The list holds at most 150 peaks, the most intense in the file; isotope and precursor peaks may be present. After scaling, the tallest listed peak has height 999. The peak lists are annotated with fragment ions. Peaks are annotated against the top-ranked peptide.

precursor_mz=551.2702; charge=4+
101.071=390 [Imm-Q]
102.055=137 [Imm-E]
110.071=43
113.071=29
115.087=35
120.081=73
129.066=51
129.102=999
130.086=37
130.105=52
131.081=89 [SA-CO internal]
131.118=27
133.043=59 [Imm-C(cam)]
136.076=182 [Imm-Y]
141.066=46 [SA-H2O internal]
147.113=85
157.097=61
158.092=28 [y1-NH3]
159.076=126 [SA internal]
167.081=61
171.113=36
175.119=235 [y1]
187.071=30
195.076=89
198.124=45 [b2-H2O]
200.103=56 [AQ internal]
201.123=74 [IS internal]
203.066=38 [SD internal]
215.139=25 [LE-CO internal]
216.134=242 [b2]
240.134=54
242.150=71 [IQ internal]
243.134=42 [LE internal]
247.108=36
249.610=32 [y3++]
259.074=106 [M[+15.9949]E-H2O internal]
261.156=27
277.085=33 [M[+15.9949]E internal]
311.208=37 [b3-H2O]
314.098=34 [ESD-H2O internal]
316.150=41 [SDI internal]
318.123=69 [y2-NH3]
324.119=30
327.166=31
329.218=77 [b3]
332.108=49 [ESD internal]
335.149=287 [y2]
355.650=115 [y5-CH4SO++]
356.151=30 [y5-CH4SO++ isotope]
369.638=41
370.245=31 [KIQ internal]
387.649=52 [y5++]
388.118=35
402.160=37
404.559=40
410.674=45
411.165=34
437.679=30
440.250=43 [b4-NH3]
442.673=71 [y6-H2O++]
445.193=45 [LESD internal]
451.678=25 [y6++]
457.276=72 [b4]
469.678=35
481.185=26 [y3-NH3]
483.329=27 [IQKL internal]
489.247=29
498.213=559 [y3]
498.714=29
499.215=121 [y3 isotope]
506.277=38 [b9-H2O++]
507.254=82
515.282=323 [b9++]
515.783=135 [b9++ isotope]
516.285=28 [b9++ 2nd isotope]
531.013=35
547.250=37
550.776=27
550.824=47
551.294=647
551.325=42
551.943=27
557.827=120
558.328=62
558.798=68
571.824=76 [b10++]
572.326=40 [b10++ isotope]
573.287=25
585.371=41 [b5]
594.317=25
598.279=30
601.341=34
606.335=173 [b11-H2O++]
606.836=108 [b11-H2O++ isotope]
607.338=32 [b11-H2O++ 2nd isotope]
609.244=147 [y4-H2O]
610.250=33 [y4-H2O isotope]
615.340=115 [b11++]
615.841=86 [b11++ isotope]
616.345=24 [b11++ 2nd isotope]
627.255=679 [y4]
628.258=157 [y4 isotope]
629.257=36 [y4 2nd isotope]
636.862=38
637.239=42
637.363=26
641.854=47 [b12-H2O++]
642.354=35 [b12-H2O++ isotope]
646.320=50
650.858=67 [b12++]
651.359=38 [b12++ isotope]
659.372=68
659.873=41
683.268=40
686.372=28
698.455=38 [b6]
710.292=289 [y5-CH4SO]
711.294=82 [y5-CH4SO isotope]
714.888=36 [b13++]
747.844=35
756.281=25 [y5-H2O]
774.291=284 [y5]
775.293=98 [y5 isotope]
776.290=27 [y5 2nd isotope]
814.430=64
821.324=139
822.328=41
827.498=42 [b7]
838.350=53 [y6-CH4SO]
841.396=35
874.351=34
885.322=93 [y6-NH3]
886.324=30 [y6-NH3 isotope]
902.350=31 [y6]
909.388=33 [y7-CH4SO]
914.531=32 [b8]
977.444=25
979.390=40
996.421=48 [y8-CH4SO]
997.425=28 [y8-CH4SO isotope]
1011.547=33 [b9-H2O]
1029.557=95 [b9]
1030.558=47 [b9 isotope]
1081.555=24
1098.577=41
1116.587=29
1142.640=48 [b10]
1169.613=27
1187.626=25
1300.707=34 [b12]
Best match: SKIQKLESDISAQM[+15.9949]EYC[+57.0215]R, 0.98
Formula: C91H152N26O33S2; Theoretical neutral mass: 2201.0457 Da; Matched intensity: 64%; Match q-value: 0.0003; Taxon: Mus musculus; Precursor neutral mass: 2201.052 Da; Order not fixed by the main ion series: S1-K2

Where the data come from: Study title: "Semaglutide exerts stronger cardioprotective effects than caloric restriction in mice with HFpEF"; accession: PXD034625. Organism of origin: Mus musculus. Experimental condition: material: blood plasma. For digestion, trypsin was used. Fragment ions were generated by HCD.